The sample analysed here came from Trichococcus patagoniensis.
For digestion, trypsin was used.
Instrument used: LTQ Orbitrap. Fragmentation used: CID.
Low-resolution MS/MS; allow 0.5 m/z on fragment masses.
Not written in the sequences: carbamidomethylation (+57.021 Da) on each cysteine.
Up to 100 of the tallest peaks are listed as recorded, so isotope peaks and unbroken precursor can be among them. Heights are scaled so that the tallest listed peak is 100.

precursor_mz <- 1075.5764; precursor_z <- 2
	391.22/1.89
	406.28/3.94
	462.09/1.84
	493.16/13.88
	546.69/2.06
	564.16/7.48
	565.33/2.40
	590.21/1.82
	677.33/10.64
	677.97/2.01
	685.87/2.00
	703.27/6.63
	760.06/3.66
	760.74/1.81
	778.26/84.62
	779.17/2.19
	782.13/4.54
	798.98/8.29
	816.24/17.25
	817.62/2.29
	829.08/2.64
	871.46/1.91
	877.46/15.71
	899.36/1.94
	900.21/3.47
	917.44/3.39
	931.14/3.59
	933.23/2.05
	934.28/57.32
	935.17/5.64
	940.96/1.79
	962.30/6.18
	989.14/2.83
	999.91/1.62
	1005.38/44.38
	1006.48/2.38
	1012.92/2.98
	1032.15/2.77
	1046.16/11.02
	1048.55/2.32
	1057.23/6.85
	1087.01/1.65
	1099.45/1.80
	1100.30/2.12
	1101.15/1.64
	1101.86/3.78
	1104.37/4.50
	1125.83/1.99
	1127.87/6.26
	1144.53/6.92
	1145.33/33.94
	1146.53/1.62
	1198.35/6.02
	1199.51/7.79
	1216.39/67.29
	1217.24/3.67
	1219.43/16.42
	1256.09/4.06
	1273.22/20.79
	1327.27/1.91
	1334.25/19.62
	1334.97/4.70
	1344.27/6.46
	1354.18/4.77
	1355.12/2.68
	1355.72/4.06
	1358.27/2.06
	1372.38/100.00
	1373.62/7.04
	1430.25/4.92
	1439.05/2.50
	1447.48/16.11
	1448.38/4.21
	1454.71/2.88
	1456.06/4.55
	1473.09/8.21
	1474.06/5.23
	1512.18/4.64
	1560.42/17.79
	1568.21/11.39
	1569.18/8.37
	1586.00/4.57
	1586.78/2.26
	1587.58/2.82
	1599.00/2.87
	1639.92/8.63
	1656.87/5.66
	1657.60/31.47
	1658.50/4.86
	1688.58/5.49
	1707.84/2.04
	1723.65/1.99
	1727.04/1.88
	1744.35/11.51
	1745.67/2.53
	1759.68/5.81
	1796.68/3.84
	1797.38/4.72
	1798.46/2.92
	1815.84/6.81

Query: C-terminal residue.
K = lysine.

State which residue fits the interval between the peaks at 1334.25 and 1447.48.
That is a gap of 113.23, so it matches leucine or isoleucine (L/I) (residue mass 113.08).

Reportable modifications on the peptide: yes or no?
Negative.

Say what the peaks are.
- b4, 462.09
- y5, 493.16
- y6, 564.16
- y6 13C, 565.33
- y7, 677.33
- b6, 703.27
- y8, 778.26
- y8 13C, 779.17
- b7-NH3, 798.98
- b7, 816.24
- y9, 877.46
- b8, 931.14
- y10, 934.28
- y10 13C, 935.17
- y11, 1005.38
- y11 13C, 1006.48
- b9, 1046.16
- y12, 1104.37
- b10, 1145.33
- b10 13C, 1146.53
- b11-H2O, 1198.35
- b11-NH3, 1199.51
- b11, 1216.39
- b11 13C, 1217.24
- y13, 1219.43
- b12, 1273.22
- y14, 1334.25
- b13, 1372.38
- y15, 1447.48
- y15 13C, 1448.38
- y16, 1560.42
- b16, 1657.60
- b16 13C, 1658.50
- y17, 1688.58
- y18, 1759.68
- b18, 1815.84

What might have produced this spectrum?
1. NIYAQLIDDVAGVTLASASTK [near certain, 99%]